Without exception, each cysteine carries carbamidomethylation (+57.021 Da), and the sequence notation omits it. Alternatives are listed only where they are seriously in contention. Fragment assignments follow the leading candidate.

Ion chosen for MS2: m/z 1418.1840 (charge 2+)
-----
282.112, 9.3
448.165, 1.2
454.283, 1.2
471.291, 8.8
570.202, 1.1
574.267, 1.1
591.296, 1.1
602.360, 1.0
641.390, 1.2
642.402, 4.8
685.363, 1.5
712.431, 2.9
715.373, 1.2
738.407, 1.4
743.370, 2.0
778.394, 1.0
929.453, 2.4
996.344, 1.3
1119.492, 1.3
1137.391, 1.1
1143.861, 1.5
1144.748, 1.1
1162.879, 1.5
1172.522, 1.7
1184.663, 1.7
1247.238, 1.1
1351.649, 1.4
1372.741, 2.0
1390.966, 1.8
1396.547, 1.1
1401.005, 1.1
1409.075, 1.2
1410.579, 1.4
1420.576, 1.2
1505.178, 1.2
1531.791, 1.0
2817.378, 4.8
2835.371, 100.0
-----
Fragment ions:
m/z 471.291: y5
m/z 641.390: y7
m/z 712.431: y8
m/z 715.373: a7
m/z 743.370: b7
m/z 929.453: b8
m/z 1172.522: b11-H2O
m/z 1184.663: y12
m/z 1531.791: y15
m/z 2835.371: parent
Possible peptides:
1) CIEAVAVWGM[Oxidation]GGGAFEFPEVAGLPIGGK | probable, 90%
Share of listed intensity explained: 71%; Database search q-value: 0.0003; Order not fixed by the main ion series: C1-V7, G9-G13, A14-E16, F17-V20, G22-L23, P24-K28

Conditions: Proteolysis was carried out with trypsin. Acquired on timsTOF Pro.